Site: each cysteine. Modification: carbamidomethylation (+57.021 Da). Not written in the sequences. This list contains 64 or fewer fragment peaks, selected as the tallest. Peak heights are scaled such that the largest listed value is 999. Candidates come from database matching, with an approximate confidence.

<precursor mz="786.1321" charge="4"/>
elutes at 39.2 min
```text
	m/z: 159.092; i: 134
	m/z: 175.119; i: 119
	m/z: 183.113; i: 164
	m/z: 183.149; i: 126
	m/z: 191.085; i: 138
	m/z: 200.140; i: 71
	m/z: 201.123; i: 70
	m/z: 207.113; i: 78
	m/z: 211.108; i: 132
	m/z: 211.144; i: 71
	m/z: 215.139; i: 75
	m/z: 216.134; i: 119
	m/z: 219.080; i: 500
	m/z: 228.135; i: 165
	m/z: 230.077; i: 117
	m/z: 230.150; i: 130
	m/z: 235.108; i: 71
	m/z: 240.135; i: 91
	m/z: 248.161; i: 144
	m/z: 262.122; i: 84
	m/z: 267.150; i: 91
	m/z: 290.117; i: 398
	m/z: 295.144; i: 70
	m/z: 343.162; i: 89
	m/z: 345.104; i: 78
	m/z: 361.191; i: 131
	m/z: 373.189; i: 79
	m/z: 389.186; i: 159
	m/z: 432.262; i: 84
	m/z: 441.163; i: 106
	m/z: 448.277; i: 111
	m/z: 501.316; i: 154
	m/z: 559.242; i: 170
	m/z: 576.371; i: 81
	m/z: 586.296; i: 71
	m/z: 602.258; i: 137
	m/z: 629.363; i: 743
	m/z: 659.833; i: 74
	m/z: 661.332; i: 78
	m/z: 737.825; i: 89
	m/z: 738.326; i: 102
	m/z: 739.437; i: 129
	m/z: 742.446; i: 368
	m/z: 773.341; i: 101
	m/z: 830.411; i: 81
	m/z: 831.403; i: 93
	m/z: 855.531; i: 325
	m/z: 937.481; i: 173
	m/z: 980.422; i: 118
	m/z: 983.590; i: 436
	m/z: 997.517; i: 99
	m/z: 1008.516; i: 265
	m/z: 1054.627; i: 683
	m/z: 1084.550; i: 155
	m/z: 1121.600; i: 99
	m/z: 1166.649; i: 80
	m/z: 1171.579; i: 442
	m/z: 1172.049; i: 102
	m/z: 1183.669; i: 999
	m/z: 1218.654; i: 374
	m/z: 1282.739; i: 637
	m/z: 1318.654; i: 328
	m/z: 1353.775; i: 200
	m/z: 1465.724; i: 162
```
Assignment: LNDDLTKPFQNDQFFFSSEEYKTVTK - good, 90%
Theoretical neutral mass: 3140.4979 Da; Precursor mass error: +0.5 ppm; Share of listed intensity explained: 23%; Bond coverage: 11 of 25; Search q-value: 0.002; Protein match: Hypothetical lipoprotein (Fjoh_0823, A5FLQ8); Position in protein: 182-207; Neutral mass: 3140.499 Da; Order not shown by the fragments: L1-N2, D4-F14, T23-V24, T25-K26
Peak assignments: y2 (248.16) | y4 (448.28) | y5 (576.37) | y6 (739.44) | y8 (997.52) | y9 (1084.55) | y10 (1171.58) | y10++ (586.30) | y11 (1318.65) | y11++ (659.83) | y12 (1465.72) | b2 (228.14) | b3 (343.16) | y2-H2O (230.15) | b2-NH3 (211.11) | b4-NH3 (441.16) | a2 (200.14) | int(NDD) (345.10) | int(PFQ) (373.19) | int(PFQND) (602.26)

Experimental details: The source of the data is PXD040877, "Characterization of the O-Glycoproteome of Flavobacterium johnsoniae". The sample analysed here came from Flavobacterium johnsoniae UW101. Sample details: strain: UW101; extract: SDS-PAGE gel bands, trypsin digest. Digestion was done with trypsin. Instrument = Orbitrap Fusion Lumos.